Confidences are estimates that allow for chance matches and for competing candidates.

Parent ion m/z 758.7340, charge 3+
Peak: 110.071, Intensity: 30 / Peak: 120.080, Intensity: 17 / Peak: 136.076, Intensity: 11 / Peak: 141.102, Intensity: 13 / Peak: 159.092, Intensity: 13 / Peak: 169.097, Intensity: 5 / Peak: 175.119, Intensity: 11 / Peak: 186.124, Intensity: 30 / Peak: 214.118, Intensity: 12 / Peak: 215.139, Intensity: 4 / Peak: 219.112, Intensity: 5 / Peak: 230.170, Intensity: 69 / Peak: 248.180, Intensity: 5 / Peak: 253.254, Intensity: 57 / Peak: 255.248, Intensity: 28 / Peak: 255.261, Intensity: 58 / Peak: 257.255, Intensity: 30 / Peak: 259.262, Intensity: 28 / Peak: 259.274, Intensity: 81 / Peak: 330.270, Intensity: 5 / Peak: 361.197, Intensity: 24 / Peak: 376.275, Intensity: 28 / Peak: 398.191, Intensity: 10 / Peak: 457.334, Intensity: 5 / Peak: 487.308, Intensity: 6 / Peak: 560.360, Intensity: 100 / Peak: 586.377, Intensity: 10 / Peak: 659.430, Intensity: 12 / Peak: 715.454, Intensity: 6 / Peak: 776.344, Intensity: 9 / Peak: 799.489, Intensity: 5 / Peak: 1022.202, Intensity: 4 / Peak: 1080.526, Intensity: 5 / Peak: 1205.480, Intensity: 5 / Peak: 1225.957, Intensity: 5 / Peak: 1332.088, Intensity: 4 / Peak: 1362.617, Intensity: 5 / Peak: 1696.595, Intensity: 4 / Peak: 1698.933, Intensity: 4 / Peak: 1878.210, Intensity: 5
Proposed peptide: NVVK(tmt)ELSVTNGQGWGDWR
P(correct): 80%
Observed mass: 2273.180 Da
Fragment annotation:
Peak: 110.071, Intensity: 30 [unknown] / Peak: 120.080, Intensity: 17 [unknown] / Peak: 136.076, Intensity: 11 [unknown] / Peak: 141.102, Intensity: 13 [unknown] / Peak: 159.092, Intensity: 13 [imm W] / Peak: 169.097, Intensity: 5 [unknown] / Peak: 175.119, Intensity: 11 [y1] / Peak: 186.124, Intensity: 30 [a2] / Peak: 214.118, Intensity: 12 [b2] / Peak: 215.139, Intensity: 4 [unknown] / Peak: 219.112, Intensity: 5 [unknown] / Peak: 230.170, Intensity: 69 [tag ion] / Peak: 248.180, Intensity: 5 [unknown] / Peak: 253.254, Intensity: 57 [unknown] / Peak: 255.248, Intensity: 28 [unknown] / Peak: 255.261, Intensity: 58 [unknown] / Peak: 257.255, Intensity: 30 [unknown] / Peak: 259.262, Intensity: 28 [unknown] / Peak: 259.274, Intensity: 81 [unknown] / Peak: 330.270, Intensity: 5 [unknown] / Peak: 361.197, Intensity: 24 [y2] / Peak: 376.275, Intensity: 28 [unknown] / Peak: 398.191, Intensity: 10 [unknown] / Peak: 457.334, Intensity: 5 [unknown] / Peak: 487.308, Intensity: 6 [unknown] / Peak: 560.360, Intensity: 100 [unknown] / Peak: 586.377, Intensity: 10 [unknown] / Peak: 659.430, Intensity: 12 [unknown] / Peak: 715.454, Intensity: 6 [unknown] / Peak: 776.344, Intensity: 9 [y6] / Peak: 799.489, Intensity: 5 [b5] / Peak: 1022.202, Intensity: 4 [unknown] / Peak: 1080.526, Intensity: 5 [unknown] / Peak: 1205.480, Intensity: 5 [unknown] / Peak: 1225.957, Intensity: 5 [unknown] / Peak: 1332.088, Intensity: 4 [unknown] / Peak: 1362.617, Intensity: 5 [y12] / Peak: 1696.595, Intensity: 4 [unknown] / Peak: 1698.933, Intensity: 4 [unknown] / Peak: 1878.210, Intensity: 5 [unknown]

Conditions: This sample is of Mytilus galloprovincialis origin. Mediterranean mussels were challenged with waterborne Vibrio splendidus for 24 hours and hemolymph proteomes were compared with unchallenged controls. Hemocytes and serum were analysed separately, each as a TMT 10-plex of 5 control and 5 infected pools, fractionated into 8 high-pH fractions. Experimental condition: run type: fraction series; material: hemocytes; tmt mix: 5 control and 5 Vibrio splendidus infected pools; fraction: high pH fraction 5. Protein digestion was performed with trypsin. Spectrometer: LTQ Orbitrap Elite.